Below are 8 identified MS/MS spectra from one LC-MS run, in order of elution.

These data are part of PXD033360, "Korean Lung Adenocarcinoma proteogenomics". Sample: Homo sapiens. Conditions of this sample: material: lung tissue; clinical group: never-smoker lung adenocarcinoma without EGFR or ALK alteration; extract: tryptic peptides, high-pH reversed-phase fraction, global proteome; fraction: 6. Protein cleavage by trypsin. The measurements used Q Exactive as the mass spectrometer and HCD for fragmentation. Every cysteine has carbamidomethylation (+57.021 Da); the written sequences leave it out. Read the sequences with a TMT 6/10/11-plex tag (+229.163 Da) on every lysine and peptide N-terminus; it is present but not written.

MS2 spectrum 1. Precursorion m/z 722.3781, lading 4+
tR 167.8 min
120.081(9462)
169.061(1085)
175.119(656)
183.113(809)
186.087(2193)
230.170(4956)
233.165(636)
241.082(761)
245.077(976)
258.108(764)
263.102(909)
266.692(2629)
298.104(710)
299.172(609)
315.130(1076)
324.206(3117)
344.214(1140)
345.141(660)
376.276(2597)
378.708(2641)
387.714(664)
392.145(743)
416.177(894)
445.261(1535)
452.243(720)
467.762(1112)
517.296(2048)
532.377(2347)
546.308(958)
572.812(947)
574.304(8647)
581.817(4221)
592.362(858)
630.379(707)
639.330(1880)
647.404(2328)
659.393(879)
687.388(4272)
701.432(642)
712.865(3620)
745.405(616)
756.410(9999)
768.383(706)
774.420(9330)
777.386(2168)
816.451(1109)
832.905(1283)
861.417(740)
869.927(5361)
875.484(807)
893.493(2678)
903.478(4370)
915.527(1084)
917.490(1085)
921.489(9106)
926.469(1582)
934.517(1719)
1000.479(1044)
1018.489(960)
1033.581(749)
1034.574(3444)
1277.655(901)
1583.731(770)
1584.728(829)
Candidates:
#1 NTEISFILGQEFDEVTADDRK with an M+1 precursor: high, 99%
Matched intensity: 87%; Cleavages seen: 17 of 20; Measured neutral mass: 2885.483 Da (M+1 peak)
Peak assignments:
- 756.410: b5-H2O
- 120.081: immonium F
- 774.420: b5
- 921.489: b6
- 574.304: b3
- 869.927: y13 2+
- 230.170: whole tag
- 903.478: b6-H2O
- 687.388: b4
- 581.817: y8 2+
- 712.865: y10 2+
- 1034.574: b7
- 324.206: y3 2+
- 893.493: a6
- 266.692: y2 2+
- 376.276: y1
- 532.377: y2
- 647.404: y3
- 186.087: internal-GQ
- 777.386: y11 2+
- 517.296: y7 2+
- 639.330: y9 2+
- 934.517: y6
- 926.469: y14 2+
- 445.261: b2
- 832.905: y12-NH3 2+
- 344.214: b1
- 467.762: y6 2+
- 917.490: y6-NH3
- 315.130: internal-GQE
- 245.077: internal-DE
- 546.308: a3
- 572.812: y8-H2O 2+
- 263.102: internal-FD
- 1277.655: y9
- 659.393: a4
- 258.108: internal-QE
- 1033.581: y7
- 392.145: internal-EFD
- 861.417: y13-NH3 2+
- 630.379: y3-NH3
- 768.383: y11-H2O 2+
- 745.405: y4-NH3
- 299.172: internal-LGQ

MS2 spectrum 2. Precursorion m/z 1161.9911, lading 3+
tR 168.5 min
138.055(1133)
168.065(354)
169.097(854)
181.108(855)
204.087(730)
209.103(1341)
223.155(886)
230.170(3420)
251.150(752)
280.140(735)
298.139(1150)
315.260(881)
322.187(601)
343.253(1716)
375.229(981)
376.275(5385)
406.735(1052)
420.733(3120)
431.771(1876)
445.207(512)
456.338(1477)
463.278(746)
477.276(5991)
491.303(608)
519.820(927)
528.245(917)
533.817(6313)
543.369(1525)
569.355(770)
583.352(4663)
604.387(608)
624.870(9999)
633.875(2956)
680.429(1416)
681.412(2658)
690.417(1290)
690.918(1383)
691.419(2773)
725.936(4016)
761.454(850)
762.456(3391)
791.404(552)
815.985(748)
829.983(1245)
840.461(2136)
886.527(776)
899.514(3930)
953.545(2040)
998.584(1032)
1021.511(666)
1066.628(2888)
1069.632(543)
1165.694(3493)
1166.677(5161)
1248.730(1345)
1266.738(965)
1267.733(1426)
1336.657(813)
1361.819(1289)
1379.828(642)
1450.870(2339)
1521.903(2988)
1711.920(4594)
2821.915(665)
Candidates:
#1 LLSHCLLVTLAAHLPAEFTPAVHASLDK with an M+1 precursor: high, 99%
Matched intensity: 89%; Cleavages seen: 22 of 27; Measured neutral mass: 3482.951 Da (M+1 peak)
Peak assignments:
- 624.870: b9-H2O 2+
- 533.817: b7 2+
- 477.276: b6 2+
- 376.275: y1
- 1166.677: y9
- 583.352: b8 2+
- 1711.920: y14
- 725.936: b11 2+
- 899.514: y6
- 1165.694: b8
- 230.170: whole tag
- 762.456: y5
- 420.733: b5 2+
- 1521.903: b12
- 633.875: b9 2+
- 1066.628: b7
- 691.419: y4
- 681.412: b10-H2O 2+
- 1450.870: b11
- 840.461: b5
- 953.545: b6
- 343.253: b1
- 543.369: b3
- 456.338: b2
- 1267.733: b9 13C
- 680.429: b4
- 690.918: b10 2+ 13C
- 1248.730: b9-H2O
- 209.103: internal-AH
- 690.417: b10 2+
- 1361.819: b10-H2O
- 829.983: b13 2+
- 298.139: internal-PAE
- 998.584: y7
- 1266.738: b9
- 223.155: internal-HL-CO
- 315.260: a1
- 181.108: internal-AH-CO
- 169.097: internal-PA
- 761.454: b12 2+
- 886.527: b14 2+
- 251.150: internal-HL
- 280.140: internal-AAH
- 1379.828: b10
- 604.387: y3
- 491.303: y2
- 322.187: internal-AHL
- 445.207: internal-PAEF

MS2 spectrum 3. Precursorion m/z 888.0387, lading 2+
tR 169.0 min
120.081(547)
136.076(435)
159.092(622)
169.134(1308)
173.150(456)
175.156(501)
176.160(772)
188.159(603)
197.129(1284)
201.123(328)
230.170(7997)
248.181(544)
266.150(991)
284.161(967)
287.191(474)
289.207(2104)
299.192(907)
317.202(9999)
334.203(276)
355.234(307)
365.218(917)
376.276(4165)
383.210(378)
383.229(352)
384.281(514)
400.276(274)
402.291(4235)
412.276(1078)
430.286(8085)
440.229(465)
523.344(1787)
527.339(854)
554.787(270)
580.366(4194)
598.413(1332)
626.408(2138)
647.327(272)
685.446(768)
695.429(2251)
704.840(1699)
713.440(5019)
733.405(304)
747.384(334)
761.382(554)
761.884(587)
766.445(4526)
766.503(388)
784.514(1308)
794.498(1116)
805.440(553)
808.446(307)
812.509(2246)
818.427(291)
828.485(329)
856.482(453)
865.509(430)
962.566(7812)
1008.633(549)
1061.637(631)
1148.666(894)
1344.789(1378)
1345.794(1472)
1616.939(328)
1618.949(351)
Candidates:
#1 SLPVSVPVWGFK with an M+1 precursor: high, 99%
Matched intensity: 86%; Cleavages seen: 11 of 11; Measured neutral mass: 1774.063 Da (M+1 peak)
Peak assignments:
- 317.202: b1
- 430.286: b2
- 230.170: whole tag
- 962.566: y6
- 713.440: b5
- 766.445: y4
- 402.291: a2
- 580.366: y3
- 376.276: y1
- 695.429: b5-H2O
- 812.509: b6
- 626.408: b4
- 289.207: a1
- 523.344: y2
- 1345.794: y10 13C
- 1344.789: y10
- 598.413: a4
- 169.134: internal-PV-CO
- 784.514: a6
- 197.129: internal-PV
- 794.498: b6-H2O
- 412.276: b2-H2O
- 266.150: internal-PVS-H2O
- 284.161: internal-PVS
- 1148.666: y8
- 527.339: b3
- 685.446: a5
- 1061.637: y7
- 159.092: immonium W
- 1008.633: b8
- 120.081: immonium F
- 440.229: internal-PVWG
- 865.509: y5
- 383.210: internal-PVW
- 383.229: internal-PVSV

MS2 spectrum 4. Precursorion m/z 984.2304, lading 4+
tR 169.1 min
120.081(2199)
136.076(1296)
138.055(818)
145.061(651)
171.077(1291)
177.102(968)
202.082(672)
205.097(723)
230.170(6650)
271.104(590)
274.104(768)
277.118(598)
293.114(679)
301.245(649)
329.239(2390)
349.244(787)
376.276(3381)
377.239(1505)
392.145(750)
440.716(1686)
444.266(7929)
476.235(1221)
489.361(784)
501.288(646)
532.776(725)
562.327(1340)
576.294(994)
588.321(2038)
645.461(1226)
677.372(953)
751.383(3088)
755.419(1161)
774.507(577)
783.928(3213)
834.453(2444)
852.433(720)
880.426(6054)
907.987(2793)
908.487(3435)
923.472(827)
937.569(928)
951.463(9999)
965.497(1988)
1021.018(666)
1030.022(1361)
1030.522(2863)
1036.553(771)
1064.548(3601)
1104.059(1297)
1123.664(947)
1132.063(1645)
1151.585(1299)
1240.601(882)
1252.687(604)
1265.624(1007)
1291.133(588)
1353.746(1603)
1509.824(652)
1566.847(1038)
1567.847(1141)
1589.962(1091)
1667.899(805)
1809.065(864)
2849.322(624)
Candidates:
#1 VN[Deamidated]GSYEALSGGSTSEGFEDFTGGVTEWYELRK with an M+2 precursor: fairly high, 90%
Matched intensity: 85%; Cleavages seen: 24 of 31; Measured neutral mass: 3932.892 Da (M+2 peak)
Peak assignments:
- 951.463: b7
- 444.266: b2
- 230.170: whole tag
- 880.426: b6
- 1064.548: b8
- 908.487: y13 2+ 13C
- 376.276: y1
- 783.928: y11 2+
- 751.383: b5
- 1030.522: y15 2+ 13C
- 907.987: y13 2+
- 834.453: y12 2+
- 329.239: b1
- 120.081: immonium F
- 588.321: b4
- 965.497: y14 2+
- 1132.063: y17 2+
- 1353.746: y8
- 1030.022: y15 2+
- 562.327: y6 2+
- 1151.585: b9
- 136.076: immonium Y
- 645.461: y3
- 755.419: y10 2+
- 1567.847: y11 13C
- 1566.847: y11
- 1265.624: b11
- 177.102: internal-GF-CO
- 677.372: y8 2+
- 937.569: y5
- 923.472: a7
- 1667.899: y12
- 1036.553: a8
- 274.104: internal-SEG
- 392.145: internal-FED
- 205.097: internal-GF
- 852.433: a6
- 293.114: internal-YE
- 202.082: internal-SGG
- 1021.018: y15-H2O 2+
- 1509.824: y10
- 145.061: internal-GS
- 301.245: a1
- 501.288: b3
- 1252.687: y7
- 277.118: internal-FE
- 774.507: y4

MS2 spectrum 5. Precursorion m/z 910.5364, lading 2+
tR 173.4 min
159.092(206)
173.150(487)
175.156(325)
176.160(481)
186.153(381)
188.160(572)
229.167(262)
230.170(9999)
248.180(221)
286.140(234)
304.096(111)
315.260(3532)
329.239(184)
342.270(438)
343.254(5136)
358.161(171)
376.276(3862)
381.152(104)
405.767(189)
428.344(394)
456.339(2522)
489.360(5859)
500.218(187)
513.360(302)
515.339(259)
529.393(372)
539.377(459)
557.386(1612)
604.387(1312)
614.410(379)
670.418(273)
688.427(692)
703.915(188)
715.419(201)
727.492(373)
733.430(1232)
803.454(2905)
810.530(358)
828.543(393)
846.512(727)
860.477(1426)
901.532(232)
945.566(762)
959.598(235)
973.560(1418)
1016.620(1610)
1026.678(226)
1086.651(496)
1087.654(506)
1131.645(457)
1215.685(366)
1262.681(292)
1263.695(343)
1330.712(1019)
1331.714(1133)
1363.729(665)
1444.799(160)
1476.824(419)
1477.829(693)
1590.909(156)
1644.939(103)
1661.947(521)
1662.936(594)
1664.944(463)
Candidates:
#1 ILTMDGLIEDIK with an M+1 precursor: high, 99%
Matched intensity: 86%; Cleavages seen: 11 of 11; Measured neutral mass: 1819.058 Da (M+1 peak)
Peak assignments:
- 230.170: whole tag
- 489.360: y2
- 343.254: b1
- 376.276: y1
- 315.260: a1
- 803.454: b5
- 456.339: b2
- 557.386: b3
- 1016.620: y7
- 860.477: b6
- 973.560: b7
- 604.387: y3
- 733.430: y4
- 1331.714: b10 13C
- 1330.712: b10
- 945.566: a7
- 846.512: y5
- 1477.829: y11 13C
- 688.427: b4
- 1363.729: y10
- 1087.654: b8 13C
- 1086.651: b8
- 539.377: b3-H2O
- 1131.645: y8
- 1476.824: y11
- 428.344: a2
- 529.393: a3
- 1215.685: b9
- 1263.695: y9 13C
- 1262.681: y9
- 670.418: b4-H2O
- 959.598: y6
- 286.140: internal-DGL
- 901.532: p-NH3 2+
- 715.419: y4-H2O
- 358.161: internal-IED
- 304.096: internal-MDG

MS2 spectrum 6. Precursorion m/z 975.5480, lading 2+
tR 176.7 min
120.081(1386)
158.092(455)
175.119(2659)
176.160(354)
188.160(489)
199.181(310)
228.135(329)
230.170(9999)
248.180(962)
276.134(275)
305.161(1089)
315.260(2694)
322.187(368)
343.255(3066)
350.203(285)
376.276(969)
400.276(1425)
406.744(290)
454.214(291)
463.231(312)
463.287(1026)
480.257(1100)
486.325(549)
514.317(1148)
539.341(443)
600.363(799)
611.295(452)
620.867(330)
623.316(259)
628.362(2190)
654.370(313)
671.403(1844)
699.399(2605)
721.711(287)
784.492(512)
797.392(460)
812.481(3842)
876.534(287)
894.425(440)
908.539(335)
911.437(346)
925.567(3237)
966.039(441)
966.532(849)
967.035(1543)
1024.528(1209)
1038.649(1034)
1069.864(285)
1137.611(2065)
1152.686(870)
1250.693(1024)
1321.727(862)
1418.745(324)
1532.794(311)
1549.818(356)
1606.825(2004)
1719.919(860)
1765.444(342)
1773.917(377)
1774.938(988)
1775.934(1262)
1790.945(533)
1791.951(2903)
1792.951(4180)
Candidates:
#1 LGNNALLLNSVMSAFR with an M+1 precursor: high, 99%
Matched intensity: 75%; Cleavages seen: 13 of 15; Measured neutral mass: 1949.081 Da (M+1 peak)
Peak assignments:
- 230.170: whole tag
- 812.481: b6
- 925.567: b7
- 343.255: b1
- 315.260: a1
- 175.119: y1
- 699.399: b5
- 628.362: b4
- 1137.611: y10
- 1606.825: y15
- 671.403: a5
- 967.035: p-NH3 2+ 13C
- 400.276: b2
- 120.081: immonium F
- 1024.528: y9
- 514.317: b3
- 480.257: y4
- 305.161: y2-NH3
- 1038.649: b8
- 1250.693: y11
- 1152.686: b9
- 1321.727: y12
- 966.532: p-NH3 2+
- 600.363: a4
- 486.325: a3
- 784.492: a6
- 797.392: y7
- 158.092: y1-NH3
- 611.295: y5
- 966.039: p-H2O 2+
- 894.425: y8-NH3
- 322.187: y2
- 1549.818: y14
- 911.437: y8
- 908.539: b7-NH3
- 228.135: internal-LN
- 1418.745: y13-NH3
- 463.231: y4-NH3
- 1532.794: y14-NH3

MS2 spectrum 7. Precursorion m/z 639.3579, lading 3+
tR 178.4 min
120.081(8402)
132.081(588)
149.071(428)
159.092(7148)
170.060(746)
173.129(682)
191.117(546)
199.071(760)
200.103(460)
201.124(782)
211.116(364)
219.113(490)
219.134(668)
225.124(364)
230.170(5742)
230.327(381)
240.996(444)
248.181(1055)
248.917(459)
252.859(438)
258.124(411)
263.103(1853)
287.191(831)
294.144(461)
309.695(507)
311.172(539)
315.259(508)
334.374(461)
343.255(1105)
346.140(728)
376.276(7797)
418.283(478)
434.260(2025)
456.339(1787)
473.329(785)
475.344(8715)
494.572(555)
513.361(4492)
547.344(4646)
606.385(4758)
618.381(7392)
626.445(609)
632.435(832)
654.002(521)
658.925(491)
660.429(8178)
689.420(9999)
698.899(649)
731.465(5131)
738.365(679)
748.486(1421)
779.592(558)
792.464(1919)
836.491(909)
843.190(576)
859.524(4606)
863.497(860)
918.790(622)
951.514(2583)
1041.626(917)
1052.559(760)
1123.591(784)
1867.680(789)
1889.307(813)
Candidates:
#1 GFLAAFDTAWMVK with an M+1 precursor: high, 99%
Matched intensity: 62%; Cleavages seen: 12 of 12; Measured neutral mass: 1915.052 Da (M+1 peak)
Peak assignments:
- 689.420: b5
- 475.344: y2
- 120.081: immonium F
- 376.276: y1
- 618.381: b4
- 159.092: immonium W
- 230.170: whole tag
- 606.385: y3
- 547.344: b3
- 951.514: b7
- 434.260: b2
- 792.464: y4
- 263.103: internal-FD
- 836.491: b6
- 863.497: y5
- 287.191: b1
- 1123.591: b9
- 1052.559: b8
- 191.117: internal-AF-CO
- 219.113: internal-AF
- 258.124: internal-AW

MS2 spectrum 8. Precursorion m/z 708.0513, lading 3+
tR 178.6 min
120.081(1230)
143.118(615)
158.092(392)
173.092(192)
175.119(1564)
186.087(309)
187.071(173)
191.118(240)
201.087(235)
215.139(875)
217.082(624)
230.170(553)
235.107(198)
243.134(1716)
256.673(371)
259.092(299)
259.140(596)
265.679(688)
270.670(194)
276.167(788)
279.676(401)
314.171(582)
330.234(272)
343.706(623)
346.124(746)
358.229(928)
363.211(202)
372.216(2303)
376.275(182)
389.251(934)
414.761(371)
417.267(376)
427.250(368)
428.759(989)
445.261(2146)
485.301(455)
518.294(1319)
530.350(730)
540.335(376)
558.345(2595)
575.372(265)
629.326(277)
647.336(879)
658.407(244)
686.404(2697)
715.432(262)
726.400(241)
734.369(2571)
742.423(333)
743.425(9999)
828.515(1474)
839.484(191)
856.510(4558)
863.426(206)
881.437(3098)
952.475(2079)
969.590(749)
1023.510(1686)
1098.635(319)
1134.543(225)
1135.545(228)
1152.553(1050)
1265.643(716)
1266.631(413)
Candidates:
#1 QSIQGILEAAFSEELTR with an M+1 precursor: high, 99%
Matched intensity: 86%; Cleavages seen: 16 of 16; Measured neutral mass: 2121.132 Da (M+1 peak)
Peak assignments:
- 743.425: b5
- 856.510: b6
- 881.437: y7
- 686.404: b4
- 558.345: b3
- 734.369: y6
- 445.261: b2
- 952.475: y8
- 243.134: internal-LE
- 1023.510: y9
- 175.119: y1
- 828.515: a6
- 518.294: y4
- 120.081: immonium F
- 1152.553: y10
- 389.251: y3
- 358.229: b1
- 647.336: y5
- 215.139: internal-LT
- 276.167: y2
- 969.590: b7
- 346.124: internal-SEE
- 530.350: a3
- 1265.643: y11
- 217.082: internal-SE
- 259.140: y2-NH3
- 314.171: internal-LEA
- 230.170: whole tag
- 158.092: y1-NH3
- 417.267: a2
- 540.335: b3-H2O
- 427.250: b2-H2O
- 1098.635: b8
- 186.087: internal-QG
- 259.092: internal-EE
- 629.326: y5-H2O
- 330.234: a1
- 715.432: a5
- 658.407: a4
- 726.400: b5-NH3
- 201.087: internal-EA
- 1135.545: y10-H2O 13C
- 1134.543: y10-H2O
- 863.426: y7-H2O
- 235.107: internal-FS
- 173.092: internal-EA-CO
- 839.484: b6-NH3